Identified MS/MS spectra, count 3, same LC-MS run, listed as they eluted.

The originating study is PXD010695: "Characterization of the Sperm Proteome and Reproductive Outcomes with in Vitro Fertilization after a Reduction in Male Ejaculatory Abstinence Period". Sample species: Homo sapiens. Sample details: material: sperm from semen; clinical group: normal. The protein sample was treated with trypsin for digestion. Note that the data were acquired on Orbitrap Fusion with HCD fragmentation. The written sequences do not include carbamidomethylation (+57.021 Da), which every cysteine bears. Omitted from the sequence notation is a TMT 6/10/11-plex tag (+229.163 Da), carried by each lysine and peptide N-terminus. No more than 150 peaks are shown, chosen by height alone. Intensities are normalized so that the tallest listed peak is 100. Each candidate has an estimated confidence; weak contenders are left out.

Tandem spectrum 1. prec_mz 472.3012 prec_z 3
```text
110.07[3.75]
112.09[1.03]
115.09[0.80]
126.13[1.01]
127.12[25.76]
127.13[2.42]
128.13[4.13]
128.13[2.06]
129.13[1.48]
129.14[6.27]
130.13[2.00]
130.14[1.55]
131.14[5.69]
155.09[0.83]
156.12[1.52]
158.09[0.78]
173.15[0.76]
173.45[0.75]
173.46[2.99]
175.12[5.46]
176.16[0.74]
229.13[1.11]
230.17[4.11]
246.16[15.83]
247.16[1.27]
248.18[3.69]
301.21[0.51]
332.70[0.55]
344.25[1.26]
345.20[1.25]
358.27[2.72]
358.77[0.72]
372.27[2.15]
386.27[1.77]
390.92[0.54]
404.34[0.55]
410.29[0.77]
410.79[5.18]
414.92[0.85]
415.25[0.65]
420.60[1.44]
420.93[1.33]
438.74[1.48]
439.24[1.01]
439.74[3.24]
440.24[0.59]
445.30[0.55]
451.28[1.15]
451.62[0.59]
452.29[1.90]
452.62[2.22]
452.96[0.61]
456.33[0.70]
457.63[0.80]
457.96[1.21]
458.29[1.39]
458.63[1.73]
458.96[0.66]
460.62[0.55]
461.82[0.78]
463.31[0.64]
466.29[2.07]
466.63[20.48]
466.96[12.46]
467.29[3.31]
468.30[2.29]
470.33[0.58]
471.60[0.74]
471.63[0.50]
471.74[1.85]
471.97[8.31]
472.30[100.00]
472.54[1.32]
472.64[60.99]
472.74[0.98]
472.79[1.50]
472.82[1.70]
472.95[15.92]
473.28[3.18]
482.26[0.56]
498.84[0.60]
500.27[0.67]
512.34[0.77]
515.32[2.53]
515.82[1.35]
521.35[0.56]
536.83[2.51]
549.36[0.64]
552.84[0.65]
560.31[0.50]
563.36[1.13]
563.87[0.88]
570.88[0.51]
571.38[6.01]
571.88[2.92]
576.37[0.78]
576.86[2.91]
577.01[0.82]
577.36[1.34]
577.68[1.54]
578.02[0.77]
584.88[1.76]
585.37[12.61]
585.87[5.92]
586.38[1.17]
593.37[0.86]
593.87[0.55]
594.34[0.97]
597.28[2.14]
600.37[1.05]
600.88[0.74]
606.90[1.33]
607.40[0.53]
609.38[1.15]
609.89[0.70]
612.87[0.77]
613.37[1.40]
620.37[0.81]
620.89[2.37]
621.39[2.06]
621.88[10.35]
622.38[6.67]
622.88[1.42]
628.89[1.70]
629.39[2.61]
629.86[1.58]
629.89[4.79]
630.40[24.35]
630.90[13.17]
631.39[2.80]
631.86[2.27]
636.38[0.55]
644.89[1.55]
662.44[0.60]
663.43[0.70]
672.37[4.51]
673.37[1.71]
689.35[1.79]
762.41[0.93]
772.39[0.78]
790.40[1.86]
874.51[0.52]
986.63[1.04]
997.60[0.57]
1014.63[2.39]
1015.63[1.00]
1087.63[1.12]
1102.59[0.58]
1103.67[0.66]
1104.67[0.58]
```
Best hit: RKPVTEAR - 0.98
Peak annotations:
| m/z | ion |
|---|---|
| 472.30 | precursor^3 |
| 472.64 | precursor^3 isotope |
| 127.12 | reporter |
| 466.63 | precursor-17^3 |
| 246.16 | y2 |
| 585.37 | b6^2 |
| 466.96 | precursor-17^3 isotope |
| 129.14 | reporter |
| 585.87 | b6^2 isotope |
| 131.14 | reporter |
| 175.12 | y1 |
| 672.37 | y6 |
| 128.13 | reporter |
| 230.17 | intact tag |
| 467.29 | precursor-17^3 2nd isotope |
| 576.86 | b6-17^2 |
| 515.32 | y7^2 |
| 127.13 | reporter |
| 620.89 | b7^2 |
| 372.27 | b2^2 |
| 466.29 | precursor-18^3 |
| 128.13 | reporter |
| 621.39 | b7^2 isotope |
| 130.13 | reporter |
| 386.27 | b1 |
| 673.37 | y6 isotope |
| 130.14 | reporter |
| 129.13 | reporter |
| 515.82 | y7^2 isotope |
| 577.36 | b6-17^2 isotope |
| 247.16 | y2 isotope |
| 586.38 | b6^2 2nd isotope |
| 229.13 | y2-17 |
| 112.09 | imm. R-17 |
| 126.13 | reporter |
| 158.09 | y1-17 |
| 461.82 | b4-17^2 |
| 576.37 | b6-18^2 |
| 512.34 | b5-17^2 |
| 470.33 | b4^2 |

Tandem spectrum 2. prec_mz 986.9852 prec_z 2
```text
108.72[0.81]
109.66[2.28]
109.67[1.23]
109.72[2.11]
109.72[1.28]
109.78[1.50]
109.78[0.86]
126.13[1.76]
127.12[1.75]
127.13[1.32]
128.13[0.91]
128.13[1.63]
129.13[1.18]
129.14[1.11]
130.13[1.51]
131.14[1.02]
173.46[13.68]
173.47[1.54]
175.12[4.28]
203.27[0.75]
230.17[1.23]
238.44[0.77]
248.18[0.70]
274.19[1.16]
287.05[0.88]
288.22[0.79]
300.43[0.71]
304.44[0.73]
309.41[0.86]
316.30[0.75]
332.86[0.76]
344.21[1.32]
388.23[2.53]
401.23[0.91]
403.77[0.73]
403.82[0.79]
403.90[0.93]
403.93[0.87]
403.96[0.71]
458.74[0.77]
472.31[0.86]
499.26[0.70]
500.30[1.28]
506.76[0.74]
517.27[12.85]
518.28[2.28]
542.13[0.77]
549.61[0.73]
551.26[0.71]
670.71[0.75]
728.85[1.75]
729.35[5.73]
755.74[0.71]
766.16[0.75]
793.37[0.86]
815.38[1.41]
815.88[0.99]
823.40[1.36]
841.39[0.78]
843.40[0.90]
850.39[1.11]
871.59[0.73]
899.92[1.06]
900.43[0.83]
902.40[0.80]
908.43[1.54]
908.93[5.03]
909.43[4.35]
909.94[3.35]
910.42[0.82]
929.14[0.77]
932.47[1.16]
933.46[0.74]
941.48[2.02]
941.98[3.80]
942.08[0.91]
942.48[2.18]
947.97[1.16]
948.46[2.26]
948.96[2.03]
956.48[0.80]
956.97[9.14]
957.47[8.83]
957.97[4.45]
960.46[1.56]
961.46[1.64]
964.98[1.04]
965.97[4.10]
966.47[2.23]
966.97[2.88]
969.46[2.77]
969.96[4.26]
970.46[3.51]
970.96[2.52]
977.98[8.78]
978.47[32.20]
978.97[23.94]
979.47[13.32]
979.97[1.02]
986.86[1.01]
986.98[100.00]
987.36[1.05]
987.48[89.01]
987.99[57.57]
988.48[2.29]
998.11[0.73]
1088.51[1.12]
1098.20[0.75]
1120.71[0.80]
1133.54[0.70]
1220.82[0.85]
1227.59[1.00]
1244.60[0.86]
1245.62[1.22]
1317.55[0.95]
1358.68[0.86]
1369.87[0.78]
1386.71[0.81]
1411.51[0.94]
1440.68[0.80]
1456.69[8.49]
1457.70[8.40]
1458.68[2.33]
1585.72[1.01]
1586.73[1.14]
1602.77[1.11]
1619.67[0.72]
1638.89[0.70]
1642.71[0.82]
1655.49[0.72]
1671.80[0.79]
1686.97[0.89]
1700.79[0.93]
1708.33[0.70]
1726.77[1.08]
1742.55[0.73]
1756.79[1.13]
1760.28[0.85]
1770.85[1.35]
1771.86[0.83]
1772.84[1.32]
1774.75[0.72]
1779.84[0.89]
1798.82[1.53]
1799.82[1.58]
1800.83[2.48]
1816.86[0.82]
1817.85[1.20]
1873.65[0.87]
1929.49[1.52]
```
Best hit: NGVCYHQRPDENVR - 0.99
Peak annotations:
| m/z | ion |
|---|---|
| 986.98 | precursor^2 |
| 987.48 | precursor^2 isotope |
| 987.99 | precursor^2 2nd isotope |
| 978.47 | precursor-17^2 |
| 978.97 | precursor-17^2 isotope |
| 979.47 | precursor-17^2 2nd isotope |
| 517.27 | y4 |
| 977.98 | precursor-18^2 |
| 1456.69 | b10 |
| 1457.70 | b10 isotope |
| 729.35 | y6 |
| 175.12 | y1 |
| 388.23 | y3 |
| 1800.83 | b13 2nd isotope |
| 988.48 | precursor^2 3rd isotope |
| 518.28 | y4 isotope |
| 126.13 | reporter |
| 127.12 | reporter |
| 728.85 | b10^2 |
| 961.46 | b6 isotope |
| 128.13 | reporter |
| 1799.82 | b13 isotope |
| 960.46 | b6 |
| 1798.82 | b13 |
| 130.13 | reporter |
| 815.38 | y13^2 |
| 823.40 | b5 |
| 1770.85 | a13 |
| 127.13 | reporter |
| 344.21 | b1 |
| 500.30 | b3 |
| 230.17 | intact tag |
| 1245.62 | b8 isotope |
| 129.13 | reporter |
| 274.19 | y2 |
| 1586.73 | b11 isotope |
| 1088.51 | b7 |
| 129.14 | reporter |
| 850.39 | b12^2 |
| 899.92 | b13^2 |
| 131.14 | reporter |
| 979.97 | precursor-17^2 3rd isotope |
| 1585.72 | b11 |
| 1227.59 | b8-17 |
| 815.88 | y13^2 isotope |
| 401.23 | b2 |
| 128.13 | reporter |
| 1244.60 | b8 |
| 472.31 | a3 |
| 793.37 | b11^2 |
| 1771.86 | a13 isotope |
| 900.43 | b13^2 isotope |
| 841.39 | b12-18^2 |
| 1133.54 | y9-17 |
| 499.26 | y4-18 |

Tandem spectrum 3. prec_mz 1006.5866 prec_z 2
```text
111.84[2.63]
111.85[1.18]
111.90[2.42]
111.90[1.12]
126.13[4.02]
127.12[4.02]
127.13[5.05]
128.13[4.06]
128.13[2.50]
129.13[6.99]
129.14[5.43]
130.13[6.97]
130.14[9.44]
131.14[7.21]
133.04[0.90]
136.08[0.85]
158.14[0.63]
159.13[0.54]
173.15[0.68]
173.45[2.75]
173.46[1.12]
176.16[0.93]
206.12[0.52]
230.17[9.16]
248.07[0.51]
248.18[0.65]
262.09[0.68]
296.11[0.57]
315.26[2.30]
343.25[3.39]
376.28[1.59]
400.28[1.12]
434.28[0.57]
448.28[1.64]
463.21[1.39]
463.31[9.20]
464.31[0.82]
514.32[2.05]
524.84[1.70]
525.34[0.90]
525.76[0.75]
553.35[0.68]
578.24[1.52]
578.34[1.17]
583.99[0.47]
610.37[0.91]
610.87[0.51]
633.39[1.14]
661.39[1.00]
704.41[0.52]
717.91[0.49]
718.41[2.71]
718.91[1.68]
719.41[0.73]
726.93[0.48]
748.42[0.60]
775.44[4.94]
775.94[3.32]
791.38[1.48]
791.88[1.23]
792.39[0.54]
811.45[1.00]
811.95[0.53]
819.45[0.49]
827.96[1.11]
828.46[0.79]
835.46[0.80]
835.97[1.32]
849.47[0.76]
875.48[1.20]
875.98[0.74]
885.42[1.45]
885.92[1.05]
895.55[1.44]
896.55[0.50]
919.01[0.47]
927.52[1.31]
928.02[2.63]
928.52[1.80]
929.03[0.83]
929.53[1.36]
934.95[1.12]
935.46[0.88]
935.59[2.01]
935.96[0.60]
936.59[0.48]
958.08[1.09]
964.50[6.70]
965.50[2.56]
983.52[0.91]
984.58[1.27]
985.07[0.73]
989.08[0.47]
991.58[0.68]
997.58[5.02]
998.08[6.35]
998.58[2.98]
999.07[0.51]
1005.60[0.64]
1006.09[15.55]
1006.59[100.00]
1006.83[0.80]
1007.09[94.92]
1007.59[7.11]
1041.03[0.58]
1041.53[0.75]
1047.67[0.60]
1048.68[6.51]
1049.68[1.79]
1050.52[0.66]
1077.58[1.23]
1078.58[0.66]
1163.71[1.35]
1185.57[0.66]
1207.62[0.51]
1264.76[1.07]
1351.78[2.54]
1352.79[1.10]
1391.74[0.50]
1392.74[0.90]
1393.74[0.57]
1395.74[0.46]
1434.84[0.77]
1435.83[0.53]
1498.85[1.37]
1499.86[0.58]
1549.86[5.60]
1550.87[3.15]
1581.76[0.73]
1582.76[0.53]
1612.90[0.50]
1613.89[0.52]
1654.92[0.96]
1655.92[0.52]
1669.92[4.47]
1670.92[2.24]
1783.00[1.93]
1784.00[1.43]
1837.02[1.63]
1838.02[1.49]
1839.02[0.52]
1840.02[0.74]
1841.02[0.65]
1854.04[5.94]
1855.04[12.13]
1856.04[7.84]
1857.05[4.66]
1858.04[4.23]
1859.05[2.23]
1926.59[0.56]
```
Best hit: IGNFSTDIKDSK - 0.99
Peak annotations:
| m/z | ion |
|---|---|
| 1006.59 | precursor^2 |
| 1007.09 | precursor^2 isotope |
| 130.14 | reporter |
| 463.31 | y2 |
| 230.17 | intact tag |
| 131.14 | reporter |
| 1007.59 | precursor^2 2nd isotope |
| 129.13 | reporter |
| 130.13 | reporter |
| 964.50 | b7 |
| 1048.68 | y5 |
| 998.08 | precursor-18^2 isotope |
| 1549.86 | b10 |
| 129.14 | reporter |
| 127.13 | reporter |
| 997.58 | precursor-18^2 |
| 775.44 | b10^2 |
| 1669.92 | y11 |
| 128.13 | reporter |
| 127.12 | reporter |
| 126.13 | reporter |
| 343.25 | b1 |
| 775.94 | b10^2 isotope |
| 1550.87 | b10 isotope |
| 998.58 | precursor-18^2 2nd isotope |
| 965.50 | b7 isotope |
| 1351.78 | y8 |
| 128.13 | reporter |
| 315.26 | a1 |
| 1670.92 | y11 isotope |
| 514.32 | b3 |
| 935.59 | y4 |
| 1049.68 | y5 isotope |
| 376.28 | y1 |
| 1498.85 | y9 |
| 1163.71 | y6 |
| 835.97 | y11^2 isotope |
| 1077.58 | b8 |
| 578.34 | y3 |
| 633.39 | a4 |
| 400.28 | b2 |
| 1352.79 | y8 isotope |
| 1264.76 | y7 |
| 661.39 | b4 |
| 464.31 | y2 isotope |
| 835.46 | y11^2 |
| 1434.84 | b9 |
| 849.47 | b6 |
| 1078.58 | b8 isotope |
| 748.42 | b5 |
| 1499.86 | y9 isotope |
| 1613.89 | y10 isotope |
| 999.07 | precursor-18^2 3rd isotope |
| 1612.90 | y10 |
| 936.59 | y4 isotope |